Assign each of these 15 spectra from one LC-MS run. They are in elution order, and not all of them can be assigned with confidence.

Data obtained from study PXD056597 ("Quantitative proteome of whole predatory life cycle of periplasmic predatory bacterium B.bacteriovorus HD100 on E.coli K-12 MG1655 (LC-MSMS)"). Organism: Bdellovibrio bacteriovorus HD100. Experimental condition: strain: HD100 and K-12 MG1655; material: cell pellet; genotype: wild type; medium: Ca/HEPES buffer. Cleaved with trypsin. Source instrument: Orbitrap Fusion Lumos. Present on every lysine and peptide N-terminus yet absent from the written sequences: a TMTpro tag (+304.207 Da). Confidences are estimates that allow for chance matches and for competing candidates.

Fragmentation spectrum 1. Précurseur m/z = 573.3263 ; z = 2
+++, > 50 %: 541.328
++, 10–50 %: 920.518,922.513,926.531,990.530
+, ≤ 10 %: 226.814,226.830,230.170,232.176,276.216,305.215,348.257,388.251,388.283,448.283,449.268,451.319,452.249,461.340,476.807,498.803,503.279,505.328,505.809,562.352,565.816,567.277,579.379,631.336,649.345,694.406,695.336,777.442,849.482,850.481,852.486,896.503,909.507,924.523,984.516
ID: no peptide assigned

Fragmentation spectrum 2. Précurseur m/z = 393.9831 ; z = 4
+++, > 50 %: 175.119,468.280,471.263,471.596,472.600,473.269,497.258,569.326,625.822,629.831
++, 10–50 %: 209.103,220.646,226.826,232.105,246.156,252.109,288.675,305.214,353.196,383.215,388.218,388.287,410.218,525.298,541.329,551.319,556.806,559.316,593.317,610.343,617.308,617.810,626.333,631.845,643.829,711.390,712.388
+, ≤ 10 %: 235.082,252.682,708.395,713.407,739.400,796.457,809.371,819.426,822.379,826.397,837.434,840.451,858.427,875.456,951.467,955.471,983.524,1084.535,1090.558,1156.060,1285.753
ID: RDENFKR
Confidence: 0.75
Also possible: none
Peak assignments: 175.119 -> y1, 556.806 -> y6++, 288.675 -> b2++, 353.196 -> b3++, 819.426 -> b4, 410.218 -> b4++, 559.316 -> b2-NH3, 305.214 -> tag ion

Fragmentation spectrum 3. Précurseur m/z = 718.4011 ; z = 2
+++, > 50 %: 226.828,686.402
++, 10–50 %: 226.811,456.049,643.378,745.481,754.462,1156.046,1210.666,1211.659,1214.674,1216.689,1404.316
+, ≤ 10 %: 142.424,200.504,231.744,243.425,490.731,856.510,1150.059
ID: not identified

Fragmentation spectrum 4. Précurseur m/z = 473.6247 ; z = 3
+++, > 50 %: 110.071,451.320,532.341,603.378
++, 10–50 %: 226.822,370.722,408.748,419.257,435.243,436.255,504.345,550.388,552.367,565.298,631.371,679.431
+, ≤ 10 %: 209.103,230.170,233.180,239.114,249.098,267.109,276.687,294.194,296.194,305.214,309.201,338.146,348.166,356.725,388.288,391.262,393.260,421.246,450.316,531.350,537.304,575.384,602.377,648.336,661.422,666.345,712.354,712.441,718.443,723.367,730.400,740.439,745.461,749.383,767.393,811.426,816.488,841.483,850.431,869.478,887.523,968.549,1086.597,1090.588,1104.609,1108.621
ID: unassigned

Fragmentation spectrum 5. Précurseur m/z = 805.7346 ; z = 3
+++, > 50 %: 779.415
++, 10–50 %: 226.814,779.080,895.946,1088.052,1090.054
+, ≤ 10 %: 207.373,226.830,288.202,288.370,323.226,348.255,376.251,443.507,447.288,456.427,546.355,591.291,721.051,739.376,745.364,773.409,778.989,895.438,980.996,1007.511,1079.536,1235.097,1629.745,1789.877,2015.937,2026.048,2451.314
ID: unassigned

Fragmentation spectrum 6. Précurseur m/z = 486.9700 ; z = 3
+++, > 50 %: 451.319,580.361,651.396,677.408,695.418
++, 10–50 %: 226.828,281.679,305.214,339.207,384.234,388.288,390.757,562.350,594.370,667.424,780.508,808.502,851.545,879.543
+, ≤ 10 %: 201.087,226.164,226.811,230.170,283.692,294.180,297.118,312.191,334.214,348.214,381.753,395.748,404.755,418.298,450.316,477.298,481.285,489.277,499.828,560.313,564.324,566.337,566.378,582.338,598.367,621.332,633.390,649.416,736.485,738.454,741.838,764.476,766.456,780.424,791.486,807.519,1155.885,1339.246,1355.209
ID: LSRFAEK
Confidence: 0.35
Also possible: none
Peak assignments: 451.319 -> y1, 226.164 -> y1++, 580.361 -> y2, 651.396 -> y3, 418.298 -> b1, 808.502 -> b4, 404.755 -> b4++, 879.543 -> b5, 562.350 -> y2-H2O, 281.679 -> y2-H2O++, 633.390 -> y3-H2O, 791.486 -> b4-NH3, 395.748 -> b4-H2O++, 780.508 -> a4, 851.545 -> a5, 481.285 -> p-NH3+++, 201.087 -> internal AE, 305.214 -> tag ion

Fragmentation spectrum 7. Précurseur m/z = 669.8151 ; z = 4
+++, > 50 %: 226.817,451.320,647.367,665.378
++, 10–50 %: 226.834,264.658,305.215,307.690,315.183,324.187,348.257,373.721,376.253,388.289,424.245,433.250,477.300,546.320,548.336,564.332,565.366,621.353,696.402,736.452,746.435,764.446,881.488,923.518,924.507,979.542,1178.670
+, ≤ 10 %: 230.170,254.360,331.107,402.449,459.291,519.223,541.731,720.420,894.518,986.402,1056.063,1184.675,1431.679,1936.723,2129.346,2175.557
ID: no confident match

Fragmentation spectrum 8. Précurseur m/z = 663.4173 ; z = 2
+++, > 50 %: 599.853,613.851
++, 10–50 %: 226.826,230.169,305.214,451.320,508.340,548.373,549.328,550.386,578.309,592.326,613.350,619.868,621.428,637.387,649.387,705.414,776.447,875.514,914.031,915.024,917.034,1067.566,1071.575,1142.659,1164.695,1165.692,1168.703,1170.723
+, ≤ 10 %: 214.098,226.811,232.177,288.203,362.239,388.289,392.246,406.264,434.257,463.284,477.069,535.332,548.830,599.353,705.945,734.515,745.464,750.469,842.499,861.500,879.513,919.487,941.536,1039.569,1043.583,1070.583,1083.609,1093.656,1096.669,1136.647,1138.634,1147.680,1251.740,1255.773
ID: SAEIAVK
Confidence: 0.80
Also possible: none
Peak assignments: 451.320 -> y1, 550.386 -> y2, 621.428 -> y3, 734.515 -> y4, 392.246 -> b1, 463.284 -> b2, 592.326 -> b3, 705.414 -> b4, 776.447 -> b5, 875.514 -> b6, 305.214 -> tag ion
Looks chimeric with: TGDKVELEGK, charge 3, m/z 663.40; its peaks: 508.340 -> y2, 578.309 -> b3, 637.387 -> y3, 750.469 -> y4, 879.513 -> y5

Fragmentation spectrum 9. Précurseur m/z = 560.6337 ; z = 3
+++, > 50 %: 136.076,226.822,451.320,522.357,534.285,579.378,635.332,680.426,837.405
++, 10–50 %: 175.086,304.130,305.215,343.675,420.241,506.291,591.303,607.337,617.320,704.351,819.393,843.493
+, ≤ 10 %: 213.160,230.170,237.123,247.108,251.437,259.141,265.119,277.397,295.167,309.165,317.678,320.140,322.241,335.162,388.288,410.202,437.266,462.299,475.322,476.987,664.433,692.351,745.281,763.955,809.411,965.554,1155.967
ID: no reliable match

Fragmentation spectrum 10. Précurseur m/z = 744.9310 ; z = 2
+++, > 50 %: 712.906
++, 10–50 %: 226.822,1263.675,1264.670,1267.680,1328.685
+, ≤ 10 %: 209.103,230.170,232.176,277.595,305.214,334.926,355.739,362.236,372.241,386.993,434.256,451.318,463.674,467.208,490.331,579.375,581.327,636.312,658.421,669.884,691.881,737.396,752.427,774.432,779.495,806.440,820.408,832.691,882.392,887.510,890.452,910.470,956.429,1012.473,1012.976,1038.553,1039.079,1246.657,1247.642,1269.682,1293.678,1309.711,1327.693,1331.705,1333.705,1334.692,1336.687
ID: EFESLGAK
Confidence: 0.35
Also possible: none
Peak assignments: 451.318 -> y1, 579.375 -> y3, 779.495 -> y5, 434.256 -> b1, 581.327 -> b2, 910.470 -> b5, 1038.553 -> b7, 305.214 -> tag ion

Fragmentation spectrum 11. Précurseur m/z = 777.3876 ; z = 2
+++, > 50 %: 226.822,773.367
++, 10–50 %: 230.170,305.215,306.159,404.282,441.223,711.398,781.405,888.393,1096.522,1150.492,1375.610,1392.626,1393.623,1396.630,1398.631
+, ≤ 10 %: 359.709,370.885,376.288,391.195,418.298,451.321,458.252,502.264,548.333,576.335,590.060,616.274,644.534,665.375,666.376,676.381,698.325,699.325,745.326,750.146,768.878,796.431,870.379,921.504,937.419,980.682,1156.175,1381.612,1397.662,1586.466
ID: VFDDGNGSPWR
Confidence: 0.70
Also possible: none
Peak assignments: 458.252 -> y3, 773.367 -> y7, 888.393 -> y8, 1150.492 -> y10, 404.282 -> b1, 666.376 -> b3, 781.405 -> b4, 1096.522 -> b8, 441.223 -> y3-NH3, 699.325 -> y6-NH3, 870.379 -> y8-H2O, 376.288 -> a1, 768.878 -> p-NH3++, 305.215 -> tag ion

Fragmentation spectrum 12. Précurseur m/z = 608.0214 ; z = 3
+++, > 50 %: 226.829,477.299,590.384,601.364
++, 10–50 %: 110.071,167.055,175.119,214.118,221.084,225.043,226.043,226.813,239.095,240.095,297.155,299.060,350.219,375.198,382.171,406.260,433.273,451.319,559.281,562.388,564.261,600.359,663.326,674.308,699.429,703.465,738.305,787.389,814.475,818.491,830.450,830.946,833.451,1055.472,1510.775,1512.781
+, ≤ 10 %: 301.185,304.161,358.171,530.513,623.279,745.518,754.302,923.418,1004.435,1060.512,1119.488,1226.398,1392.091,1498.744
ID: no peptide assigned

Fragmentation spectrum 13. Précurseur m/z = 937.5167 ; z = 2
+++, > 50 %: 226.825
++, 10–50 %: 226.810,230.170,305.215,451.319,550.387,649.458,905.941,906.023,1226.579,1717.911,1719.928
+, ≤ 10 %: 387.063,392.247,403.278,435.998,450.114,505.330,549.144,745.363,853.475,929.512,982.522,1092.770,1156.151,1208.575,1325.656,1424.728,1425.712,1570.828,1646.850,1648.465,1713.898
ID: no peptide assigned

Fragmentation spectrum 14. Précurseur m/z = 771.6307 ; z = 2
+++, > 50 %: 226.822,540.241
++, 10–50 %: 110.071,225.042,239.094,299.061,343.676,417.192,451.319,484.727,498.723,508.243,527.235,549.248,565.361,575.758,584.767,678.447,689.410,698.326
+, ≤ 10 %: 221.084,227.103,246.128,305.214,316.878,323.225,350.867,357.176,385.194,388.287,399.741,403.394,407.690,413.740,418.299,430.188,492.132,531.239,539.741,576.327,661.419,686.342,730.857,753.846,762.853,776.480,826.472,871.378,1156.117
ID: unassigned

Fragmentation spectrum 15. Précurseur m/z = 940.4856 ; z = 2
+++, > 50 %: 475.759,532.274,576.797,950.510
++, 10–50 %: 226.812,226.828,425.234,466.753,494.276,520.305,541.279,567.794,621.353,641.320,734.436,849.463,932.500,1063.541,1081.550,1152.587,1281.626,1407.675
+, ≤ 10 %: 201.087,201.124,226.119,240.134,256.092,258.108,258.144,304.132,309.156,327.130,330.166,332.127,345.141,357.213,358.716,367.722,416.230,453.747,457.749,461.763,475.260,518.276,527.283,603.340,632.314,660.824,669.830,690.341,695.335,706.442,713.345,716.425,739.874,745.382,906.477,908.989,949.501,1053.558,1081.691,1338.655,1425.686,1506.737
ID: unidentified